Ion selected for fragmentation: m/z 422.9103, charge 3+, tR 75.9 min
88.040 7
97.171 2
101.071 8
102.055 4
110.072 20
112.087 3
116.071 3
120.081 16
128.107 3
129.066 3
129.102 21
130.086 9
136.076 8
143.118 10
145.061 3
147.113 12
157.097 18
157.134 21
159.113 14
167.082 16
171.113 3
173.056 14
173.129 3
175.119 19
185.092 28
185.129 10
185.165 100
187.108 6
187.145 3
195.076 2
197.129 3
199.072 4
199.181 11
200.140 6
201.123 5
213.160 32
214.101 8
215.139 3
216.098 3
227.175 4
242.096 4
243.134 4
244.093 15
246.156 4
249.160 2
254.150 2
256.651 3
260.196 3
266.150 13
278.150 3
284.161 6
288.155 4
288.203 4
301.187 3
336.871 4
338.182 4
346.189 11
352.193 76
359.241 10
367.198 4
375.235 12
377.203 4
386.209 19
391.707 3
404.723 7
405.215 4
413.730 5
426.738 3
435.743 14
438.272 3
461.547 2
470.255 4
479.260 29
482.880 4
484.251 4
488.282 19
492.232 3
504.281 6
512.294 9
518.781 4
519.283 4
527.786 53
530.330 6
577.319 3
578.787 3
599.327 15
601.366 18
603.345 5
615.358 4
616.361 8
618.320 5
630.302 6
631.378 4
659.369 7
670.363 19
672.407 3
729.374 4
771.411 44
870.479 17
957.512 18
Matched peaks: 185.17 = a2+; 352.19 = y10+++; 527.79 = y10++; 771.41 = y7+; 213.16 = b2+; 479.26 = y9++; 185.09 = int PS; 110.07 = imm(H); 386.21 = y7++; 670.36 = y6+; 175.12 = y1+; 157.10 = int PS-CO; 957.51 = y9+; 870.48 = y8+; 167.08 = int PS-H2O; 599.33 = y5+; 435.74 = y8++; 159.11 = int SV-CO; 266.15 = int VPS-H2O; 375.24 = y3+; 512.29 = y4+; 284.16 = int VPS; 187.11 = int SV; 201.12 = int VT; 519.28 = y10-H2O++ 13C; 518.78 = y10-H2O++; 470.26 = y9-H2O++; 377.20 = y7-H2O++; 288.20 = y2+; 288.16 = int SVT; 338.18 = int HSL; 426.74 = y8-H2O++; 173.13 = int VT-CO; 256.65 = y4++; 197.13 = int VP; 112.09 = imm(R-NH3); 577.32 = y11++
Top candidate: IVPSVTASHSLR
Confidence in the match: 99%
Modifications: none; Calculated monoisotopic mass: 1265.7092 Da; Precursor error: -0.1 ppm; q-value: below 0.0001; Protein match: Host cell factor (Hcf, Q9V4C8); Position in protein: 633-644; Taxon: Drosophila melanogaster; Neutral mass: 1265.709 Da; Stretches of unproven order: none

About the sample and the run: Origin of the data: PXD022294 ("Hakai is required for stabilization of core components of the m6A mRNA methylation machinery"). The sample material stems from Drosophila melanogaster. Conditions of this sample: strain: S2R+; material: cells; genotype: control knockdown (lacZ dsRNA). Digestion was done with trypsin. Fragment spectra were generated by HCD and measured on Q Exactive Plus.